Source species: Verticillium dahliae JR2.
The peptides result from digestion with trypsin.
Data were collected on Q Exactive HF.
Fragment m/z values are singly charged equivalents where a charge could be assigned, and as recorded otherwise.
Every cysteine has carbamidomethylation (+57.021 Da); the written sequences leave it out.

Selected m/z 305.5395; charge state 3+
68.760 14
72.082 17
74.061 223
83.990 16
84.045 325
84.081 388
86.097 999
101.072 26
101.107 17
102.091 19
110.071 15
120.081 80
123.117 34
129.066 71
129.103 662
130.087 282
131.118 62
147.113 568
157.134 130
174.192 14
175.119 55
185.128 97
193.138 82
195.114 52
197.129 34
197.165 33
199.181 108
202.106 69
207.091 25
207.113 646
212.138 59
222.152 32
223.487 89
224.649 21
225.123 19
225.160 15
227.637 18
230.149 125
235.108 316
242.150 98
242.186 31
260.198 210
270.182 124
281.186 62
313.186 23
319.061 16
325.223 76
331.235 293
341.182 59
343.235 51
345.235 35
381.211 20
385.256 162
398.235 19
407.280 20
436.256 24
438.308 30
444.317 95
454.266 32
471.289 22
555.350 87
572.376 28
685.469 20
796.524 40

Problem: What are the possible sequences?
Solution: TKLQLALK
Confidence: 0.99

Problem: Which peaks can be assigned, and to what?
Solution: imm L/I 86.10; y1-18 129.10; y1 147.11; imm K-17 84.08; imm Q-17 84.05; y3 331.24; y1-17 130.09; y1^2 74.06; y2 260.20; internal LA-28 157.13; b2 230.15; internal LQ 242.15; internal LA 185.13; y4 444.32; y5-17 555.35; b3-18 325.22; b2-18 212.14; b3 343.24; y7-17 796.52; b4-17 454.27; y2-18 242.19; y5 572.38; imm Q 101.07; internal QLA 313.19; b4 471.29; y7^2 407.28; y6 685.47; b4-17^2 227.64; imm K 101.11

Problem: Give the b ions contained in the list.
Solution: b2, b3 and b4.